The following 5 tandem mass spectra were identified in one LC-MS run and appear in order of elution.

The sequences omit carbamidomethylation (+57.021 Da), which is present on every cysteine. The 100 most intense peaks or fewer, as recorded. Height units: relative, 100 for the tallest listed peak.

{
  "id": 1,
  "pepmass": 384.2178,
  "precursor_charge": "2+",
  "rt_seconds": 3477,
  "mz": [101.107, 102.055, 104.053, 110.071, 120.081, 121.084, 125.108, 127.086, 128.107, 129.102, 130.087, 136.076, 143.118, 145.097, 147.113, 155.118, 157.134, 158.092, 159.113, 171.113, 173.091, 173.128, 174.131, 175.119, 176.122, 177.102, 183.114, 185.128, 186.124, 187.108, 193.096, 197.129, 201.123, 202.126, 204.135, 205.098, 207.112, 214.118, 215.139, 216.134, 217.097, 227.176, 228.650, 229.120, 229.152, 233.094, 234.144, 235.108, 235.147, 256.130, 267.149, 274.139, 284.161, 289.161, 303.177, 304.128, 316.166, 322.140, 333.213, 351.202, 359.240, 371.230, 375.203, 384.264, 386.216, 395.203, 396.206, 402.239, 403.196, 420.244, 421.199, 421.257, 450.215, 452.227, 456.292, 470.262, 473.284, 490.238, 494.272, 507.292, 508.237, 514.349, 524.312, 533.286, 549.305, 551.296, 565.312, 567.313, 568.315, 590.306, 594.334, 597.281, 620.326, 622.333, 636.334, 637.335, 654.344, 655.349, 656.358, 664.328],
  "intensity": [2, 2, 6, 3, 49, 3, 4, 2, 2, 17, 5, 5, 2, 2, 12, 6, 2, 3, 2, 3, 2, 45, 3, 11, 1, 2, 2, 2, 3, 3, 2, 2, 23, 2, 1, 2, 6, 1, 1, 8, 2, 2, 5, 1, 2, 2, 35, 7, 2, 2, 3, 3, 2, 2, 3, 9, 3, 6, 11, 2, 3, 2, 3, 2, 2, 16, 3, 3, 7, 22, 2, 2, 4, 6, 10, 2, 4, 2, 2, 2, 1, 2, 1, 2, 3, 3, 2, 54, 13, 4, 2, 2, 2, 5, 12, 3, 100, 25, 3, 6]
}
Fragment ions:
y6	654.344
y5	567.313
immonium F	120.081
a2	173.128
y2	234.144
y6 isotope	655.349
b2	201.123
y4	420.244
y1-H2O	129.102
y5 isotope	568.315
y1	147.113
y6-H2O	636.334
y3	333.213
int SFS-H2O	304.128
y2-H2O	216.134
int SF	235.108
int SF-CO	207.112
int SFS	322.140
y1-NH3	130.087
y6-H2O isotope	637.335
immonium F isotope	121.084
y5-H2O	549.305
int SV	187.108
int SVS	274.139
a2 isotope	174.131
y5^2	284.161
y2 isotope	235.147
b2-H2O	183.114
immonium K	101.107
int SF-H2O	217.097
int SV-CO	159.113
b2 isotope	202.126
int SVS-H2O	256.130
Top hit: LSFSVSK
Confidence in the match: confident, 99%
Modifications: none; Measured neutral mass: 766.421 Da; Residues whose order the peaks leave open: none

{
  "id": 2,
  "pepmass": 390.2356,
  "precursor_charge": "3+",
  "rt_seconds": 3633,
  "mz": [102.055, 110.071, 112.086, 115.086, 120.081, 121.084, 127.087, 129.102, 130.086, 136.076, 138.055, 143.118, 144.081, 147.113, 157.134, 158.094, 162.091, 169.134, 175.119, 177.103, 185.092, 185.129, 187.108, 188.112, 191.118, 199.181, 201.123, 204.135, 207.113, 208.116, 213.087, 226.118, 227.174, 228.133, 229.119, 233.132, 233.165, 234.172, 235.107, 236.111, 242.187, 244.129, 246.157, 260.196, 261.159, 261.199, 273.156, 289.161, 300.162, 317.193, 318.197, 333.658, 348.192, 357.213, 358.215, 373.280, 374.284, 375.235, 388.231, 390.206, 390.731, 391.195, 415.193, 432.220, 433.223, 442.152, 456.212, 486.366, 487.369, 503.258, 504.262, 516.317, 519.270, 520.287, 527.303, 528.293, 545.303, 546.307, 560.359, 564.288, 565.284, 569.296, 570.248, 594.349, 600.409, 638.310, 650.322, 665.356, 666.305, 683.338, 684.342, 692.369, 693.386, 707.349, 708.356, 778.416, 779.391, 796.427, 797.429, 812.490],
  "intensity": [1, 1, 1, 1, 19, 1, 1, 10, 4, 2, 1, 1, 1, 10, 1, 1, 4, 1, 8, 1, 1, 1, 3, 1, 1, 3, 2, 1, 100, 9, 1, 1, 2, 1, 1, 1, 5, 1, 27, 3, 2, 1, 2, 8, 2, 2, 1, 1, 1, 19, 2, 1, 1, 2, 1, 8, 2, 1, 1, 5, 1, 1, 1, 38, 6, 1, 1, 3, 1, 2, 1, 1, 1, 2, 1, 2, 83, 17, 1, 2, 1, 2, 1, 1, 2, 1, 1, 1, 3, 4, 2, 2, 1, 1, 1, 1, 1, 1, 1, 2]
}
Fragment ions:
y1	147.113
y1-H2O	129.102
y2	260.196
y3	373.280
b6	683.338
y1-NH3	130.086
b6-NH3	666.305
y4	486.366
b3	357.213
y7	812.490
b2	242.187
y3 isotope	374.284
b6 isotope	684.342
y2 isotope	261.199
b5	569.296
y5	600.409
b7-NH3	779.391
b7	796.427
b6-NH3^2	333.658
y4 isotope	487.369
b7-H2O	778.416
b7 isotope	797.429
b3 isotope	358.215
Top hit: LKDPDNIILK
Confidence in the match: fairly confident, 90%
Modifications: none; Measured neutral mass: 1167.685 Da; Residues whose order the peaks leave open: L1-K2, P4-D5

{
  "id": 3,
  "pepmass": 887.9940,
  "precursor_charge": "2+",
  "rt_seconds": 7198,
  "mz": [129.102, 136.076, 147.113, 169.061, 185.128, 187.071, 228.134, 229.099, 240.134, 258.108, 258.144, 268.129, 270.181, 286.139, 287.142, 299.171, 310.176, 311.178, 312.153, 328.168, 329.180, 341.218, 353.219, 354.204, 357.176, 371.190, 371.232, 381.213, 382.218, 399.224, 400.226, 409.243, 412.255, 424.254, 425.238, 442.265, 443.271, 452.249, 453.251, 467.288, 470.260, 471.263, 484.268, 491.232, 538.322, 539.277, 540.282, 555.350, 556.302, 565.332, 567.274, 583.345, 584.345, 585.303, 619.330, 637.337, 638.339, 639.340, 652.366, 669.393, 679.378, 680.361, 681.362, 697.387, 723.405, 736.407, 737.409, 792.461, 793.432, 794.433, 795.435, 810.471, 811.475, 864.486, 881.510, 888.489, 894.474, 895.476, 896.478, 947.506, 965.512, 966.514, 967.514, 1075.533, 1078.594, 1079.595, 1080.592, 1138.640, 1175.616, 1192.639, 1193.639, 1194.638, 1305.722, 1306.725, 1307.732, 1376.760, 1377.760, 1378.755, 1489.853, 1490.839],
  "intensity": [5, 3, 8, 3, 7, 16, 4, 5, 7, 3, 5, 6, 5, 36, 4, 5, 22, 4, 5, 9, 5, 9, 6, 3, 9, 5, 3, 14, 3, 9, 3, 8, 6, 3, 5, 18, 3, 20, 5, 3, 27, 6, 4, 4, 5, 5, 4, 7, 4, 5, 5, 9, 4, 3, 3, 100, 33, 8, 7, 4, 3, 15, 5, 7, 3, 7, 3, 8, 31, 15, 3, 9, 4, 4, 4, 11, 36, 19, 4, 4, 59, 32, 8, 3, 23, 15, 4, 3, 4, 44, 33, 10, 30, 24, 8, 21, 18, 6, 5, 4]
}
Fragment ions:
y5	637.337
y9	965.512
y11	1192.639
b3	286.139
y8	894.474
y5 isotope	638.339
y11 isotope	1193.639
y9 isotope	966.514
y7	793.432
y12	1305.722
b5	470.260
y12 isotope	1306.725
y10	1078.594
y2	310.176
y13	1376.760
b5-H2O	452.249
y8 isotope	895.476
a5	442.265
y13 isotope	1377.760
b2	187.071
b7-NH3	680.361
y10 isotope	1079.595
y7 isotope	794.433
b4-H2O	381.213
y11 2nd isotope	1194.638
b4	399.224
b6	583.345
int VPM	328.168
b8	810.471
int LNL	341.218
y12 2nd isotope	1307.732
b8-H2O	792.461
y5 2nd isotope	639.340
y3	409.243
y9 2nd isotope	967.514
y1	147.113
a6	555.350
b7	697.387
int LA	185.128
y6	736.407
b5 isotope	471.263
int LALN	412.255
b3-H2O	268.129
y13 2nd isotope	1378.755
int ATGV	329.180
int ALN	299.171
int GVL	270.181
y1-H2O	129.102
b6-H2O	565.332
b5-H2O isotope	453.251
b7-NH3 isotope	681.362
int PM	229.099
a3	258.144
y14	1489.853
int LN	228.134
b3 isotope	287.142
y11-NH3	1175.616
y8 2nd isotope	896.478
b9-NH3	864.486
a7	669.393
b8 isotope	811.475
y10 2nd isotope	1080.592
int PMVY	491.232
y9-H2O	947.506
b6 isotope	584.345
b9	881.510
y2 isotope	311.178
y7 2nd isotope	795.435
b12	1138.640
b4-H2O isotope	382.218
a5 isotope	443.271
y6 isotope	737.409
immonium Y	136.076
b4 isotope	400.226
b7-H2O	679.378
b2-H2O	169.061
Top hit: EGVLALNLATGVPMVYK
Confidence in the match: confident, 99%
Modifications: none; Measured neutral mass: 1773.973 Da; Residues whose order the peaks leave open: E1-G2, P13-M14

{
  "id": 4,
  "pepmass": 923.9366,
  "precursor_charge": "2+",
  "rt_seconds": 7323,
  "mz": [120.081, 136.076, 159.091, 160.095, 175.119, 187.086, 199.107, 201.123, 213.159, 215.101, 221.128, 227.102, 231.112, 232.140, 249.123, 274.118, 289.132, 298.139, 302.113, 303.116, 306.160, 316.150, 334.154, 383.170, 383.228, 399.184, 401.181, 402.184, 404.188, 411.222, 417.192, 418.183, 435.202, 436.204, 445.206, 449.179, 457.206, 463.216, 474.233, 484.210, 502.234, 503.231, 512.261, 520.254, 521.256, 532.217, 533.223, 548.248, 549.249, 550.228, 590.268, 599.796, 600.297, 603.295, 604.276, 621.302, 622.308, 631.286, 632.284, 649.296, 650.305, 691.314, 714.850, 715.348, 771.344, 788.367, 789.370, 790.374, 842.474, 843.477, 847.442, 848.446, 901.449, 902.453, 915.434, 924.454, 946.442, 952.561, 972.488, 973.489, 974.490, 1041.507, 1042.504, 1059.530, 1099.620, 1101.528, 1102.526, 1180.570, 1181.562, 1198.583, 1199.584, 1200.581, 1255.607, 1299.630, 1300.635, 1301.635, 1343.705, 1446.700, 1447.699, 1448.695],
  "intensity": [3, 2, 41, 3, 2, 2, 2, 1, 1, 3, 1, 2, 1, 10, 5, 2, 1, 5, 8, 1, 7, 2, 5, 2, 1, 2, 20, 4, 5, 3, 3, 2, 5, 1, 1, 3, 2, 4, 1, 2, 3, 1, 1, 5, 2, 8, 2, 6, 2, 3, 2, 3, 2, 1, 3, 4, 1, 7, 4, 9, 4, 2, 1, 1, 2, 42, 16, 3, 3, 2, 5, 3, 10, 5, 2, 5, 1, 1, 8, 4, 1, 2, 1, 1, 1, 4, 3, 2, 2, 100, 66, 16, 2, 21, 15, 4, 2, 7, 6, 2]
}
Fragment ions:
y11	1198.583
y11 isotope	1199.584
y7	788.367
immonium W	159.091
y12	1299.630
b3	401.181
y7 isotope	789.370
y11 2nd isotope	1200.581
y12 isotope	1300.635
y8	901.449
y2	232.140
b5	649.296
y9	972.488
int DW	302.113
b5-H2O	631.286
y13	1446.700
int WF-CO	306.160
y13 isotope	1447.699
b4	548.248
int WF	334.154
y8 isotope	902.453
a4	520.254
y4	404.188
int FT	249.123
int PEA	298.139
int WFT	435.202
a5	621.302
b5 isotope	650.305
y12 2nd isotope	1301.635
b3 isotope	402.184
y9 isotope	973.489
b5-H2O isotope	632.284
y10	1101.528
int DWFT	550.228
int PEAL	411.222
immonium F	120.081
int DWF	449.179
int WFT-H2O	417.192
y11^2	599.796
y7 2nd isotope	790.374
immonium W isotope	160.095
y10 isotope	1102.526
b2	215.101
y5	590.268
int DW-CO	274.118
b3-H2O	383.170
y11-NH3	1181.562
y13 2nd isotope	1448.695
int PE	227.102
y11-H2O	1180.570
b9-H2O	1041.507
y11^2 isotope	600.297
y6	691.314
y7-NH3	771.344
int TP	199.107
a4 isotope	521.256
b4 isotope	549.249
int TPEA	399.184
p-NH3^2	915.434
y1	175.119
y13-H2O^2	714.850
a5 isotope	622.308
int ALPT	383.228
b9-H2O isotope	1042.504
int WFT isotope	436.204
y13-H2O^2 isotope	715.348
int FT-CO	221.128
int DW isotope	303.116
y9 2nd isotope	974.490
int FT-H2O	231.112
Top hit: VDWFTPEALPTWGDGR
Confidence in the match: confident, 99%
Modifications: none; Measured neutral mass: 1845.859 Da; Residues whose order the peaks leave open: V1-D2, G13-D14

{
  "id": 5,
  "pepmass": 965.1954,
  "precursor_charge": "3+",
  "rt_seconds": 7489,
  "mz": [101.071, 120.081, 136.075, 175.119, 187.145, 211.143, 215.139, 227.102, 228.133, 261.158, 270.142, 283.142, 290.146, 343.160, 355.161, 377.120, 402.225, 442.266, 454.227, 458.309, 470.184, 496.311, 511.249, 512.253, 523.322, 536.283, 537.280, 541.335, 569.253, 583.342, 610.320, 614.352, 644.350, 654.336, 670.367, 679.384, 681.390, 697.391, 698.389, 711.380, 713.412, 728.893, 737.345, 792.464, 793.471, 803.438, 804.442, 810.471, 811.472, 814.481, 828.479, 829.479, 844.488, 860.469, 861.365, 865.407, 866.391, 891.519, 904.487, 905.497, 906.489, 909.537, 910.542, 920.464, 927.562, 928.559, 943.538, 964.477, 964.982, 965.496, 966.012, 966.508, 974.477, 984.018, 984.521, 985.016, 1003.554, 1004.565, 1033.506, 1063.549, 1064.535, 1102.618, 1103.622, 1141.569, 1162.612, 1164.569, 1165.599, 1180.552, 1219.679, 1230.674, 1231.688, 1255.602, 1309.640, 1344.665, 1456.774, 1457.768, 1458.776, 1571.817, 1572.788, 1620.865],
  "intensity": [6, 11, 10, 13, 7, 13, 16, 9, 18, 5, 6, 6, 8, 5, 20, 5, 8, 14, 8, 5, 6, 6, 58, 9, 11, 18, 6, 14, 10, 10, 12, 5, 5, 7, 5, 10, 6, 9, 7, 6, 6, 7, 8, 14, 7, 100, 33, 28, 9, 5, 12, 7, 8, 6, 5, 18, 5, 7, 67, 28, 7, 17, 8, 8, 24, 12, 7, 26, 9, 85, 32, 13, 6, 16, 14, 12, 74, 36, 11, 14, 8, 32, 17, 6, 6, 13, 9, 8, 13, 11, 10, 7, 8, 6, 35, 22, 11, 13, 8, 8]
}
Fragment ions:
y7	803.438
y9	1003.554
y8	904.487
int PAGGID	511.249
y9 isotope	1004.565
y13	1456.774
y7 isotope	804.442
y10	1102.618
b8-H2O	810.471
y8 isotope	905.497
b9	927.562
y13 isotope	1457.768
int PEQ	355.161
y4	536.283
int VQ	228.133
b9-H2O	909.537
y10 isotope	1103.622
y19^2	984.018
b2	215.139
b5	541.335
y19^2 isotope	984.521
b4	442.266
y14	1571.817
y1	175.119
b8	828.479
y19^2 2nd isotope	985.016
b9 isotope	928.559
y11	1230.674
immonium F	120.081
y13 2nd isotope	1458.776
b5-H2O	523.322
y11 isotope	1231.688
b8-H2O isotope	811.472
int PAGGID isotope	512.253
int PE	227.102
b7-H2O	697.391
y2	290.146
int PEQV	454.227
y7^2	402.225
b9-H2O isotope	910.542
a2	187.145
b7-H2O isotope	698.389
y13^2	728.893
b8 isotope	829.479
int DPEQ	470.184
immonium Q	101.071
int PAGG	283.142
int GGID	343.160
int IF	261.158
Top hit: TIVQVSSIVPAGGIDPEQVVTPGIFVDR
Confidence in the match: confident, 99%
Modifications: none; Measured neutral mass: 2892.564 Da; Residues whose order the peaks leave open: T1-I2, V3-Q4, S6-I8, P10-I14, P16-E17, P22-I24, F25-V26

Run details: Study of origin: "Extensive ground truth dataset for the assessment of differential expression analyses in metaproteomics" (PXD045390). The digesting enzyme was trypsin. The mass spectrometer used was Orbitrap Exploris 480, with HCD as the fragmentation method.